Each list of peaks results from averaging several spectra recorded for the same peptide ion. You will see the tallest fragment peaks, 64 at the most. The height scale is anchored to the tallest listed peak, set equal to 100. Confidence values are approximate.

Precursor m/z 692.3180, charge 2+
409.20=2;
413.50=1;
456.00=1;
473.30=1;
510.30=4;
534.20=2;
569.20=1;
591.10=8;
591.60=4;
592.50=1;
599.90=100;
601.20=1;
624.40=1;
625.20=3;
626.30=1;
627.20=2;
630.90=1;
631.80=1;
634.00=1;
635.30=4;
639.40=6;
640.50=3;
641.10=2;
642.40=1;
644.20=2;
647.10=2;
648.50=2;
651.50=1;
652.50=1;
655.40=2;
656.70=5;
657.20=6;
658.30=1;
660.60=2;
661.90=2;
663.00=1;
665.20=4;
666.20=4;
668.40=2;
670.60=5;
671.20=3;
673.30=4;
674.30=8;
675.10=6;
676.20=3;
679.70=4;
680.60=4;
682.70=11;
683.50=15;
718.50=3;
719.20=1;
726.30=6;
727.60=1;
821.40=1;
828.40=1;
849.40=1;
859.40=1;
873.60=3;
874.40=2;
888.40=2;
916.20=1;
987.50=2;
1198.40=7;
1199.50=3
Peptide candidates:
1. NAPNNFTDTSFR [0.99]
PTMs: none | Formula: C59H86N18O21 | Monoisotopic mass: 1382.6215 Da | Explained intensity: 54% | Source protein: Pre-rRNA-processing protein ipi1 (ipi1, O94718) | Stretches of unproven order: P3-F6, S10-R12
Fragment ions:
409.20=2 y(3)+;
413.50=1 ?;
456.00=1 ?;
473.30=1 ?;
510.30=4 y(4)+;
534.20=2 ?;
569.20=1 ?;
591.10=8 y(10)-H2O++ or y(10)-NH3++;
591.60=4 ?;
592.50=1 ?;
599.90=100 y(10)++;
601.20=1 ?;
624.40=1 ?;
625.20=3 y(5)+;
626.30=1 y(5)+ M+1;
627.20=2 ?;
630.90=1 ?;
631.80=1 ?;
634.00=1 ?;
635.30=4 y(11)++;
639.40=6 ?;
640.50=3 ?;
641.10=2 b(6)-NH3+;
642.40=1 ?;
644.20=2 ?;
647.10=2 ?;
648.50=2 ?;
651.50=1 ?;
652.50=1 ?;
655.40=2 ?;
656.70=5 ?;
657.20=6 ?;
658.30=1 ?;
660.60=2 ?;
661.90=2 ?;
663.00=1 ?;
665.20=4 ?;
666.20=4 ?;
668.40=2 ?;
670.60=5 ?;
671.20=3 ?;
673.30=4 ?;
674.30=8 ?;
675.10=6 ?;
676.20=3 ?;
679.70=4 ?;
680.60=4 ?;
682.70=11 ?;
683.50=15 precursor-H2O++;
718.50=3 ?;
719.20=1 ?;
726.30=6 y(6)+;
727.60=1 ?;
821.40=1 ?;
828.40=1 ?;
849.40=1 ?;
859.40=1 ?;
873.60=3 ?;
874.40=2 ?;
888.40=2 ?;
916.20=1 ?;
987.50=2 ?;
1198.40=7 y(10)+;
1199.50=3 y(10)+ M+1

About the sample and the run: Origin (species): Schizosaccharomyces pombe. Fragment ions were generated by CID. The fragment scans are low resolution (about ±0.5 m/z).